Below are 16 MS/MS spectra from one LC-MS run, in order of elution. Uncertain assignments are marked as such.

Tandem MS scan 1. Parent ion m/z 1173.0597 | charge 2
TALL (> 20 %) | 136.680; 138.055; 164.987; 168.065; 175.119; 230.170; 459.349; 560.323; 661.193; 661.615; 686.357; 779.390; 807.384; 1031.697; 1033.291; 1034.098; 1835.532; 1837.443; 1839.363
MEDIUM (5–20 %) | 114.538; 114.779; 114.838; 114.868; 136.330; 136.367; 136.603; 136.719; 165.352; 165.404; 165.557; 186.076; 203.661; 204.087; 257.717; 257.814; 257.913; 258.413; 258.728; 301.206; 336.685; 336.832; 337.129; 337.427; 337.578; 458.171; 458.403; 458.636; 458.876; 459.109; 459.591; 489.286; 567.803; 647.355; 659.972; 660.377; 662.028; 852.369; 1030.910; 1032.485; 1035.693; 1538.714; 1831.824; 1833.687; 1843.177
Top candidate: (tmt)-ASTASC(cam)PPASSEAPDGPTNAAR isolated at M+1
Conf.: probable, 85%
Other possibilities: anything else (unlikely, 15%)
Molecular formula: C92[13C]4H155N28[15N]O37S | Matched intensity: 21% | From protein: Membrane-associated phosphatidylinositol transfer protein 1 (Pitpnm1, O35954) | Organism: Mus musculus | Order not fixed by the main ion series: S2-T3, P7-D15, G16-A21
Annotation: y7 = 686.357, b6 = 807.384, a6 = 779.390, b4 = 560.323, whole tag = 230.170, y1 = 175.119, b3 = 489.286, b1 = 301.206, b5 = 647.355

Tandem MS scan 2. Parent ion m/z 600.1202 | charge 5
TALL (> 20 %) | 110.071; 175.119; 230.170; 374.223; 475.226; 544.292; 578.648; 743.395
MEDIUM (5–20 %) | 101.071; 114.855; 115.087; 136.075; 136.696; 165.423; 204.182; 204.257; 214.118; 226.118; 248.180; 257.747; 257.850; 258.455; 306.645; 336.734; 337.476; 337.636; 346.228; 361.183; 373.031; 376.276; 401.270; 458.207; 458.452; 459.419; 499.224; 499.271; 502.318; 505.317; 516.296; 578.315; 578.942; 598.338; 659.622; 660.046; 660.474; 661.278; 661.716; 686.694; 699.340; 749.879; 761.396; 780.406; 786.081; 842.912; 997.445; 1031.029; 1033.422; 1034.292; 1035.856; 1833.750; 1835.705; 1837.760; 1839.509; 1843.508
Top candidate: (tmt)-GSP(ox)GP(ox)QGIK(tmt)GESGK(tmt)P(ox)GASGHNGER
Conf.: possible, 40%
Other possibilities: anything else (possible, 60%)
Annotation: b4 = 544.292, y1 = 175.119, whole tag = 230.170, H immonium = 110.071, b2 = 374.223, y4 = 475.226, y3 = 361.183, y13++ = 749.879, y10 = 997.445, y15++ = 842.912, a4 = 516.296, y5++ = 306.645, int(SGK(tmt)) = 502.318, y10++ = 499.224, Q immonium = 101.071, a2 = 346.228

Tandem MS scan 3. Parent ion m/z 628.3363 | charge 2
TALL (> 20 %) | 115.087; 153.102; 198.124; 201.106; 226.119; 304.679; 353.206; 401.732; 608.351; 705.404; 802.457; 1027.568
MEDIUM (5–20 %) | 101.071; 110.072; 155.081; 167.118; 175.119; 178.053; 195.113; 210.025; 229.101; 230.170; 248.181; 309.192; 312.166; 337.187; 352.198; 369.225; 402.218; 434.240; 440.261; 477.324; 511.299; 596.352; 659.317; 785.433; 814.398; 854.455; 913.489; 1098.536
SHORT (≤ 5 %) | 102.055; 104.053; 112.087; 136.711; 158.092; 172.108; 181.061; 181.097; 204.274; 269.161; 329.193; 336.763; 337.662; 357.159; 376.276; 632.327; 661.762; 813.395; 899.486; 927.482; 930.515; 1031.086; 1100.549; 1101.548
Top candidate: (tmt)-GDAGEPGLPGR isolated at M+1
Conf.: likely, 65%
Other possibilities: anything else (unlikely, 35%)
Annotation: y1 = 175.119, whole tag = 230.170, y6 = 596.352, y3-NH3 = 312.166, b5 = 659.317, b2 = 402.218, b7 13C = 814.398, R-NH3 immonium = 112.087, y3 = 329.193, y1-NH3 = 158.092, E immonium = 102.055, b7 = 813.395

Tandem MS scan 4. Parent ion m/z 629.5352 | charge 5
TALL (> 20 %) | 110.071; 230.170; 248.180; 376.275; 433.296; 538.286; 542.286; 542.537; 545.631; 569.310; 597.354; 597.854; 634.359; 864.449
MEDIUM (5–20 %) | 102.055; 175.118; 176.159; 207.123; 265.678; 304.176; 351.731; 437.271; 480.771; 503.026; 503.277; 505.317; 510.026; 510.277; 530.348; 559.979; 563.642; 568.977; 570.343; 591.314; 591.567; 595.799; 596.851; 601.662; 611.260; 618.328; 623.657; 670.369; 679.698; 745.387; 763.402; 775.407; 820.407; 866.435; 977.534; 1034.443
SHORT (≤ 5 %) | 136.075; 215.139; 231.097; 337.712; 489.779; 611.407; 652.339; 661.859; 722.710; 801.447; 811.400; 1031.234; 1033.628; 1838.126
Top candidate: (tmt)-K(tmt)DEEN(deam)DSK(tmt)APPHELTEEEK(tmt) isolated at M+1
Conf.: probable, 90%
Other possibilities: -
Molecular formula: C124[13C]16H224N28[15N]4O48 | Matched intensity: 48% | From protein: Cytoplasmic dynein 1 intermediate chain 2 (Dync1i2, O88487) | Organism: Mus musculus | Order not fixed by the main ion series: K1-D2, S7-K8, P11-H12
Annotation: b9+++ = 569.310, whole tag = 230.170, b8+++ = 545.631, y1 = 376.275, y5 = 864.449, y3 = 634.359, H immonium = 110.071, b5++ = 538.286, y2 = 505.317, y4 = 763.402, b6++ = 595.799, b10+++ = 601.662, b12+++ = 679.698, b2++ = 351.731, y6 = 977.534, y4-H2O = 745.387, E immonium = 102.055, b4++ = 480.771, int(LT) = 215.139, int(TE) = 231.097, b13+++ = 722.710

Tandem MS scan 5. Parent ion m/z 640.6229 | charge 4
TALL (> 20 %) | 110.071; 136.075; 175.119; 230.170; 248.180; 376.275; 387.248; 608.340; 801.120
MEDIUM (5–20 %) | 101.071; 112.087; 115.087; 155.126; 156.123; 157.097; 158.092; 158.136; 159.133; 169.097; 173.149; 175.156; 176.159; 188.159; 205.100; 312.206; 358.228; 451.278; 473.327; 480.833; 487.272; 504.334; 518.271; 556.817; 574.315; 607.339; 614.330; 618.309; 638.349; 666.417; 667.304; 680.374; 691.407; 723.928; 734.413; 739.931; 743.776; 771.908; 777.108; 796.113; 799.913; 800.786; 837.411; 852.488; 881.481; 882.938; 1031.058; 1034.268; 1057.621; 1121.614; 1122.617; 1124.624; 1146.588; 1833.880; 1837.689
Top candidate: (tmt)-QEMHK(tmt)DLEEVK(tmt)QK(tmt) isolated at M+1
Conf.: confident, 99%
Other possibilities: -
Molecular formula: C101[13C]16H196N24[15N]4O32S | Matched intensity: 30% | From protein: Apolipoprotein A-I (APOA1, P15497) | Organism: Bos taurus | Order not fixed by the main ion series: H4-K5, L7-E9, V10-K11
Annotation: whole tag = 230.170, H immonium = 110.071, y1 = 376.275, y7++ = 666.417, b6++ = 614.330, b2 = 487.272, y2 = 504.334, Q immonium = 101.071, b1 = 358.228, y4++ = 480.833, y8++ = 723.928, b5++ = 556.817, b3 = 618.309, y11+++ = 691.407, b9++ = 799.913

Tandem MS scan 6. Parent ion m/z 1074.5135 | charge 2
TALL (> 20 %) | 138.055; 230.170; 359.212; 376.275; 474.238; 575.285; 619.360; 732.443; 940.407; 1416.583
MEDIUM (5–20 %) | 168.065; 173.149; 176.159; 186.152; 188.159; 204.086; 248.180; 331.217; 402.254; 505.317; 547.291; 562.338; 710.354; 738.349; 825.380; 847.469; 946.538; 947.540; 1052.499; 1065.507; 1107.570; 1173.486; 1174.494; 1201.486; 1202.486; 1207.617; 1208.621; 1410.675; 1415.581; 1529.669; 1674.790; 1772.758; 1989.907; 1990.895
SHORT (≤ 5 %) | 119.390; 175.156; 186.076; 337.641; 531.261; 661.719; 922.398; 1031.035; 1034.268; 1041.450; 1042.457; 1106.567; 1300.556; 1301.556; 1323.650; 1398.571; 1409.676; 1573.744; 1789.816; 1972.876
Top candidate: (tmt)-EDTYSDTC(cam)VDLGGEK(tmt) isolated at M+1
Conf.: confident, 99%
Other possibilities: -
Molecular formula: C84[13C]8H145N19[15N]2O35S | Matched intensity: 79% | From protein: Nuclear pore complex protein Nup133 (Nup133, Q8R0G9) | Organism: Mus musculus | Order not fixed by the main ion series: none
Annotation: whole tag = 230.170, b2 = 474.238, y5 = 732.443, y1 = 376.275, y4 = 619.360, b6 = 940.407, b10 13C = 1416.583, b1 = 359.212, b3 = 575.285, y3 = 562.338, y6 = 847.469, b10 = 1415.581, a1 = 331.217, y9 13C = 1208.621, b4 = 738.349, y9 = 1207.617, prec-NH3++ = 1065.507, a4 = 710.354, b8 13C = 1202.486, y11 13C = 1410.675, b5 = 825.380, a3 = 547.291, y2 = 505.317, b8 = 1201.486, y8 13C = 1107.570, a8 13C = 1174.494, y7 13C = 947.540, y7 = 946.538, a8 = 1173.486, y8 = 1106.567, b9 13C = 1301.556, b7 13C = 1042.457, b7 = 1041.450, y11 = 1409.676, b6-H2O = 922.398, b9 = 1300.556

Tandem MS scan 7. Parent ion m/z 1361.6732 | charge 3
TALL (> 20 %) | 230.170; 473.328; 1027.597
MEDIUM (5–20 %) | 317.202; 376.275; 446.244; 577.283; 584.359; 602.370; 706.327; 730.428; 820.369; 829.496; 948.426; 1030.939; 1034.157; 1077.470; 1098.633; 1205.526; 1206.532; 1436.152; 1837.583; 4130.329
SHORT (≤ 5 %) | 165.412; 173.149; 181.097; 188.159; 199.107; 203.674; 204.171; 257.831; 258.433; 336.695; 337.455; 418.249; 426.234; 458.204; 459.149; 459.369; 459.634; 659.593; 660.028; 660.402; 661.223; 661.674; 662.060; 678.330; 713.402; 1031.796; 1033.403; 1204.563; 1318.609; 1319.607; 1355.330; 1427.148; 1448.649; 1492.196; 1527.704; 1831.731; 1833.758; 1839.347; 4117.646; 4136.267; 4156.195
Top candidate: (tmt)-SEMENQEQ(deam)IEESK(tmt)EQESSSGGSLAPTVQEPK(tmt) isolated at M+2
Conf.: possible, 45%
Other possibilities: (tmt)-SEMENQEQIEESK(tmt)EQ(deam)ESSSGGSLAPTVQEPK(tmt) isolated at M+2 (possible, 40%)
From protein: Protein disulfide-isomerase TMX3 (Tmx3, Q8BXZ1) | Organism: Mus musculus
Annotation (top candidate): y2 = 473.328, whole tag = 230.170, y7 = 1027.597, b2 = 446.244, b4 = 706.327, y1 = 376.275, y4 = 730.428, y3 = 602.370, b1 = 317.202, b7 = 1077.470, y3-H2O = 584.359, y8 = 1098.633, b5 = 820.369, y5 = 829.496, b3 = 577.283, b6 = 948.426, y4-NH3 = 713.402, b9 = 1319.607, b23++ = 1492.196, int(PTVQ) = 426.234, int(PT-H2O) = 181.097, b24++ = 1527.704, a4 = 678.330, b10 = 1448.649, b16++ = 1204.563, a2 = 418.249, int(PT) = 199.107, prec-NH3+++ = 1355.330

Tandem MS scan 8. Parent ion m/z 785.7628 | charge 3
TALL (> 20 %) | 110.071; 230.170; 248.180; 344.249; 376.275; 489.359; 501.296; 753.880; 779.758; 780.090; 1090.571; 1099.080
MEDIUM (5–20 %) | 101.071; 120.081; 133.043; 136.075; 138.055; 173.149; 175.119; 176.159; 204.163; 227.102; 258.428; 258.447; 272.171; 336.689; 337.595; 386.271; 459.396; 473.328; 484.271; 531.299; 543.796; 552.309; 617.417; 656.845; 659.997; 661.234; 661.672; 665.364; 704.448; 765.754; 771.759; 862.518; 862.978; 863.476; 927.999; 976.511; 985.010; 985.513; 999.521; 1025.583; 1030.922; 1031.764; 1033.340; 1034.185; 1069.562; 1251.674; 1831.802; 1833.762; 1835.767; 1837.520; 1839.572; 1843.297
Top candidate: (tmt)-RDELGFRPEYSASQLK(tmt) isolated at M+1
Conf.: confident, 99%
Other possibilities: -
Molecular formula: C99[13C]8H170N26[15N]2O31 | Matched intensity: 48% | From protein: Poly [ADP-ribose] polymerase 1 (Parp1, P11103) | Organism: Mus musculus | Order not fixed by the main ion series: L4-R7, P8-E9, S11-A12
Annotation: whole tag = 230.170, prec-NH3+++ 13C = 780.090, y1 = 376.275, prec-NH3+++ = 779.758, y2 = 489.359, b2 = 501.296, y15++ 13C = 985.513, y9 = 1251.674, Q immonium = 101.071, F immonium = 120.081, Y immonium = 136.075, y4 = 704.448, b1 = 386.271, y6 = 862.518, b9-NH3++ = 656.845, b7++ = 552.309, y7 = 1025.583, b7-NH3++ = 543.796, y13++ 13C = 863.476, b9++ = 665.364, b2-NH3 = 484.271, y3 = 617.417, y15++ = 985.010, y13++ = 862.978

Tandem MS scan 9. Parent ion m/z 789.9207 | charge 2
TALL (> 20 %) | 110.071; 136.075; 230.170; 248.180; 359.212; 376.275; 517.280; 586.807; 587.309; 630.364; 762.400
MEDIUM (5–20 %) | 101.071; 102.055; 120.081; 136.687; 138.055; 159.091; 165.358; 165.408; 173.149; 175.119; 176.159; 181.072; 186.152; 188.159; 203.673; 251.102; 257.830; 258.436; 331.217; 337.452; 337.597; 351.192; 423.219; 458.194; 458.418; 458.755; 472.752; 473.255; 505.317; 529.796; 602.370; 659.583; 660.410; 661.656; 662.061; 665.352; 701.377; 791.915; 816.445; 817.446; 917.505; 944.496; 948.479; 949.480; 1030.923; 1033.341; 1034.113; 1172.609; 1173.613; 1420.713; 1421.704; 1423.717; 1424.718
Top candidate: (tmt)-ETGLWPC(cam)EK(tmt) isolated at M+1
Conf.: confident, 99%
Other possibilities: -
Molecular formula: C65[13C]8H114N14[15N]2O20S | Matched intensity: 42% | From protein: Zinc finger and BTB domain containing 21 (Zbtb21, E9Q444) | Organism: Mus musculus | Order not fixed by the main ion series: T2-G3
Annotation: whole tag = 230.170, y4 = 762.400, y1 = 376.275, b4 = 630.364, b3 = 517.280, b1 = 359.212, a4 = 602.370, b5 13C = 817.446, b5 = 816.445, a1 = 331.217, y5 13C = 949.480, y2 = 505.317, y5 = 948.479, E immonium = 102.055, W immonium = 159.091, y3 = 665.352

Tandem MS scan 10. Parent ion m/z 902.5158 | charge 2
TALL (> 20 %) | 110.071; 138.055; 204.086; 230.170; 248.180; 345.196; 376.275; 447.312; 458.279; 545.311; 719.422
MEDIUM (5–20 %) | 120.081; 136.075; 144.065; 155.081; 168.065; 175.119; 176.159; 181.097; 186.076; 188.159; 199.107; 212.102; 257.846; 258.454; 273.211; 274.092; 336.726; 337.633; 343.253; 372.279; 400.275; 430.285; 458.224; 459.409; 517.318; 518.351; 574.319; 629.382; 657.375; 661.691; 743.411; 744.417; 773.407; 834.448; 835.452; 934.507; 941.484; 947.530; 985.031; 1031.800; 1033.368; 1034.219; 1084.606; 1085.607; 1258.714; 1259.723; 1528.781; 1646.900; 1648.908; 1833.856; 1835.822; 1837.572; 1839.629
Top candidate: (tmt)-DLSPTLLDNSAAK(tmt) isolated at M+1
Conf.: confident, 99%
Other possibilities: -
Molecular formula: C73[13C]8H137N17[15N]2O26 | Matched intensity: 44% | From protein: CTTNBP2 N-terminal-like protein (Cttnbp2nl, Q99LJ0) | Organism: Mus musculus | Order not fixed by the main ion series: P4-T5, N9-S10
Annotation: whole tag = 230.170, b1 = 345.196, y1 = 376.275, b3 = 545.311, b2 = 458.279, y2 = 447.312, y5 = 719.422, y10 13C = 1259.723, a2 = 430.285, b8 13C = 1085.607, a3 = 517.318, y6 13C = 835.452, y6 = 834.448, y10 = 1258.714, b5 13C = 744.417, y3 = 518.351, b8 = 1084.606, b5 = 743.411, y7 = 947.530

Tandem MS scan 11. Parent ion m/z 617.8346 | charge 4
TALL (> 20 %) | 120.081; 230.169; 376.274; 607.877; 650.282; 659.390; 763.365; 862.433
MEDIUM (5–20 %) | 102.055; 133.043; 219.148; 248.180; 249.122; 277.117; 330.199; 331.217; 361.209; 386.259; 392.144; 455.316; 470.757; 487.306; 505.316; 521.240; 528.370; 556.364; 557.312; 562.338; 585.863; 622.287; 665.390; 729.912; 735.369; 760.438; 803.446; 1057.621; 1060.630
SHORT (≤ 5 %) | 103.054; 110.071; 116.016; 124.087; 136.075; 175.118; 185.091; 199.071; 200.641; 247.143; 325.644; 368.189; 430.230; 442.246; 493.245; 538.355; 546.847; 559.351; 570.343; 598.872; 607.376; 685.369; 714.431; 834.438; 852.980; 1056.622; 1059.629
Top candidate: (tmt)-MC(cam)EIVFEDPK(tmt)TPGEK(tmt) isolated at M+1
Conf.: confident, 99%
Other possibilities: -
Molecular formula: C101[13C]12H182N21[15N]3O32S2 | Matched intensity: 83% | From protein: Bifunctional glutamate/proline--tRNA ligase (Eprs1, Q8CGC7) | Organism: Mus musculus | Order not fixed by the main ion series: none
Annotation: y7++ = 607.877, b3 = 650.282, F immonium = 120.081, b4 = 763.365, whole tag = 230.169, y4 = 659.390, b5 = 862.433, y1 = 376.274, a3 = 622.287, b2 = 521.240, y3 = 562.338, y4++ = 330.199, b1 = 361.209, E immonium = 102.055, y10++ = 803.446, a4 = 735.369, int(FE-CO) = 249.122, int(PK(tmt)T) = 556.364, int(PK(tmt)) = 455.316, y8++ = 665.390, int(FE) = 277.117, y2 = 505.316, y5 = 760.438, C(cam) immonium = 133.043, int(VF-CO) = 219.148, y2-H2O = 487.306, int(FED) = 392.144, y9++ = 729.912, y6++ = 559.351, y7-H2O++ = 598.872, int(VF) = 247.143, int(PK(tmt)T-H2O) = 538.355, y11++ = 852.980, a5 = 834.438, a2 = 493.245, int(DPK(tmt)) = 570.343

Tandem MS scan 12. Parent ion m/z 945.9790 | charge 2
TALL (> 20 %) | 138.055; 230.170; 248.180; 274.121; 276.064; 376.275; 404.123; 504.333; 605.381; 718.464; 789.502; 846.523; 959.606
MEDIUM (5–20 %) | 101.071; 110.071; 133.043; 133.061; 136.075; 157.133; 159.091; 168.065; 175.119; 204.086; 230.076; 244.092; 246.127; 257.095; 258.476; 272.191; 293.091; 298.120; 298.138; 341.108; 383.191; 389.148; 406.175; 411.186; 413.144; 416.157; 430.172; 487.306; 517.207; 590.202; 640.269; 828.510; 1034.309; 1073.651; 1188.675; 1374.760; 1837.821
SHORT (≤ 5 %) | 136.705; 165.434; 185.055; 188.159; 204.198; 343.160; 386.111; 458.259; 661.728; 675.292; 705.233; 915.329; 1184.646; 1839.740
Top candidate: IC(cam)DQWDNLGALTQK(tmt)
Conf.: confident, 99%
Other possibilities: -
Molecular formula: C79[13C]4H132N21[15N]O26S | Mass error: -3.9 ppm | Matched intensity: 73% | From protein: Alpha-actinin-1 (Actn1, Q7TPR4) | Organism: Mus musculus | Order not fixed by the main ion series: I1-C2
Annotation: y6 = 846.523, whole tag = 230.170, y3 = 605.381, y1 = 376.275, y4 = 718.464, int(C(cam)DQ) = 404.123, y2 = 504.333, b2 = 274.121, int(C(cam)D) = 276.064, y5 = 789.502, y7 = 959.606, int(DQ) = 244.092, b3 = 389.148, y9 = 1188.675, y8 = 1073.651, W immonium = 159.091, C(cam) immonium = 133.043, Q immonium = 101.071, y2-NH3 = 487.306, b4 = 517.207, y10 = 1374.760, a2 = 246.127, int(DQW) = 430.172, int(C(cam)DQW) = 590.202, int(WDN) = 416.157, y6-H2O = 828.510, int(DN) = 230.076, b7-NH3 = 915.329, int(DNL) = 343.160

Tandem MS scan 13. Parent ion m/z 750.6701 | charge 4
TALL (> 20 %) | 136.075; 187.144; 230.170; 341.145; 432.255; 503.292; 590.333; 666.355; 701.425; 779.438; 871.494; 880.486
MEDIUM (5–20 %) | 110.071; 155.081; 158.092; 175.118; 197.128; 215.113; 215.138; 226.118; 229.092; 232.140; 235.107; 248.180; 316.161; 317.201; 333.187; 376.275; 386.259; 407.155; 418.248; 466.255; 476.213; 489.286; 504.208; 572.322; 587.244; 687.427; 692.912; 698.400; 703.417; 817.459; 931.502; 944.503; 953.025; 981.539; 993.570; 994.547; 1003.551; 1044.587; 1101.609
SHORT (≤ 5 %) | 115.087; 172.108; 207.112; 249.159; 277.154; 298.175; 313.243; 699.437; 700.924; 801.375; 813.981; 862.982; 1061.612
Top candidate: (tmt)-STATINNIK(tmt)PGADYTITLYAVTGR isolated at M+1
Conf.: confident, 99%
Other possibilities: -
Molecular formula: C128[13C]8H222N32[15N]2O41 | Matched intensity: 88% | From protein: Fibronectin (Fn1, P11276) | Organism: Mus musculus | Order not fixed by the main ion series: P10-A12
Annotation: b9++ = 701.425, whole tag = 230.170, y6 = 666.355, Y immonium = 136.075, y5 = 503.292, y8 = 880.486, b4 = 590.333, int(TI-CO) = 187.144, b13++ = 871.494, int(PGAD) = 341.145, y4 = 432.255, y7 = 779.438, y1 = 175.118, b5 = 703.417, b7 = 931.502, y3 = 333.187, b9-NH3++ = 692.912, b3 = 489.286, int(TI) = 215.138, b15-H2O++ = 994.547, y3-NH3 = 316.161, y2 = 232.140, b6 = 817.459, int(YA) = 235.107, y1-NH3 = 158.092, b15++ = 1003.551, int(PGA) = 226.118, b4-H2O = 572.322, y9 = 993.570, b14++ = 953.025, b8 = 1044.587, y2-NH3 = 215.113, int(TI-H2O) = 197.128, b2 = 418.248, int(PG) = 155.081, int(GADY) = 407.155, b14-NH3++ = 944.503, b17-H2O++ = 1101.609, b1 = 317.201, int(PGADY) = 504.208, int(NN) = 229.092, int(LY-CO) = 249.159, int(YA-CO) = 207.112, b12++ = 813.981, int(NNIK(tmt)) = 699.437, int(LY) = 277.154, b13-NH3++ = 862.982

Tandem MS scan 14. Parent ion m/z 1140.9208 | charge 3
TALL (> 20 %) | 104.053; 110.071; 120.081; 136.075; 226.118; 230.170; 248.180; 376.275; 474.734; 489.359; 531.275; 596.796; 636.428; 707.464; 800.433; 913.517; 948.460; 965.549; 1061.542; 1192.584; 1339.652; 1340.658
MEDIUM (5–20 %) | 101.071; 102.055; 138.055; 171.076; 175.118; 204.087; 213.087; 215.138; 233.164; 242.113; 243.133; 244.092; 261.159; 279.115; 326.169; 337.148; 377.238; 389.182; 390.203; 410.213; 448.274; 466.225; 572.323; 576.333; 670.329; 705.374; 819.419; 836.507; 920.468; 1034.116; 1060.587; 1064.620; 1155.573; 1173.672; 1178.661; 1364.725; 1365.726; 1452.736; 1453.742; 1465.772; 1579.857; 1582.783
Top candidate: (tmt)-FAQENELMFLETSALTGENVEEAFLK(tmt) isolated at M+2
Conf.: probable, 90%
Other possibilities: -
Molecular formula: C148[13C]8H242N32[15N]2O49S | Matched intensity: 69% | Order not fixed by the main ion series: E11-L15, G17-E18
Annotation: F immonium = 120.081, y1 = 376.275, b6 = 948.460, whole tag = 230.170, b7 = 1061.542, b8 = 1192.584, y2 = 489.359, y3 = 636.428, y4 = 707.464, M immonium = 104.053, b9 13C = 1340.658, b9 = 1339.652, y6 = 965.549, b4 = 705.374, int(FL-CO) = 233.164, int(FL) = 261.159, int(EL) = 243.133, b3 = 576.333, y10 13C = 1365.726, y5 = 836.507, y11 = 1465.772, y10 = 1364.725, b5 = 819.419, int(LT) = 215.138, b10 13C = 1453.742, int(EN) = 244.092, b1 = 377.238, b10 = 1452.736, y8 = 1178.661, E immonium = 102.055, b2 = 448.274, Q immonium = 101.071, int(MF) = 279.115, y7 = 1064.620, int(FLE) = 390.203, a6 = 920.468

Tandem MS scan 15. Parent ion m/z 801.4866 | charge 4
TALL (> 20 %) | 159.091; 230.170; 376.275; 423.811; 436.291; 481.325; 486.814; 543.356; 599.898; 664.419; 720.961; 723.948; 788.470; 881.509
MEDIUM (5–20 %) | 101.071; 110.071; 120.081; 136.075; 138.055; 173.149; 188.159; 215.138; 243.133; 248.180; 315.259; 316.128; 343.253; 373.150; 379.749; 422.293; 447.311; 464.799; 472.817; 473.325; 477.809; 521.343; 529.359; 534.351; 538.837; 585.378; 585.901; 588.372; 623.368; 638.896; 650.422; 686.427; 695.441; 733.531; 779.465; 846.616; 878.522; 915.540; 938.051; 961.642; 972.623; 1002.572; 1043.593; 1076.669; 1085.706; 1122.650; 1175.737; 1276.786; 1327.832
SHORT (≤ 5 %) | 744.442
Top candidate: (tmt)-K(tmt)NGLTLIELWEGLTVDDIK(tmt)K(tmt) isolated at M+1
Conf.: confident, 99%
Other possibilities: -
Molecular formula: C136[13C]16H253N29[15N]4O40 | Matched intensity: 78% | From protein: Succinyl-CoA:3-ketoacid coenzyme A transferase 1, mitochondrial (Oxct1, Q9D0K2) | Organism: Mus musculus | Order not fixed by the main ion series: K1-G3
Annotation: b8++ = 664.419, b6++ = 543.356, b5++ = 486.814, whole tag = 230.170, b7++ = 599.898, y3++ = 423.811, y9++ = 723.948, b9++ = 720.961, W immonium = 159.091, y1 = 376.275, y4++ = 481.325, y10++ = 788.470, b4++ = 436.291, y11++ = 881.509, y7++ = 638.896, b8 = 1327.832, y6++ = 588.372, y5 = 1076.669, int(LT) = 215.138, b6-H2O++ = 534.351, b3++ = 379.749, y5++ = 538.837, y7 = 1276.786, b6 = 1085.706, y4 = 961.642, int(IE) = 243.133, y8++ = 695.441, y10-H2O++ = 779.465, b5-H2O++ = 477.809, b5 = 972.623, y2 = 733.531, y3 = 846.616, y12++ = 938.051, y8-H2O++ = 686.427, y6 = 1175.737, b11++ = 878.522, y13++ = 1002.572, int(WE) = 316.128, int(WEG) = 373.150

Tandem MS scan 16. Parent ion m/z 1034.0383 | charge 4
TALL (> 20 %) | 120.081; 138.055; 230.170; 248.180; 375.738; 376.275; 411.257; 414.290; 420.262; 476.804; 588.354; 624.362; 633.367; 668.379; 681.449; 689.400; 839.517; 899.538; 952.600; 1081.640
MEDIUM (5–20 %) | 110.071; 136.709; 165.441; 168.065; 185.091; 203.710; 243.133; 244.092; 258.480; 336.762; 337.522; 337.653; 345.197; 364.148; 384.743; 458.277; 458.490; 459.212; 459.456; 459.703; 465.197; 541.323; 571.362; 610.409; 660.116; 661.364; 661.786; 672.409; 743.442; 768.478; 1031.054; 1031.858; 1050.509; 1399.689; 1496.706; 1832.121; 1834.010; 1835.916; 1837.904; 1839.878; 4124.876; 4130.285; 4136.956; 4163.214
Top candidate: (tmt)-IAPVASALETTFDVVAAFSGVDLEGGTC(cam)SHPLTPDK(tmt) isolated at M+2
Conf.: probable, 90%
Other possibilities: -
Molecular formula: C178[13C]8H294N42[15N]2O59S | Matched intensity: 46% | From protein: Isoleucine--tRNA ligase, mitochondrial (Iars2, Q8BIJ6) | Organism: Mus musculus | Order not fixed by the main ion series: I1-A2, P3-V4, T10-H30, P31-L32, P34-D35
Annotation: y6 = 899.538, y1 = 376.275, whole tag = 230.170, y3 = 588.354, b7 = 839.517, F immonium = 120.081, b9 = 1081.640, b8 = 952.600, b2 = 414.290, y4 = 689.400, b5 = 681.449, b6 = 768.478, int(TTFD) = 465.197, y15-H2O = 1837.904, int(EGG) = 244.092, b4 = 610.409, H immonium = 110.071, int(TFD) = 364.148

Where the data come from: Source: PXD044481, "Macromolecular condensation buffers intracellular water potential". The sample was prepared from Mus musculus. Conditions of this sample: material: primary lung fibroblasts; tmt channels: control, hypoosmotic, hyperosmotic, low temperature, high temperature (duplicates) mixed in one run. Enzyme used for proteolysis: trypsin. The fragmentation method was HCD, and the measurements were made on Q Exactive.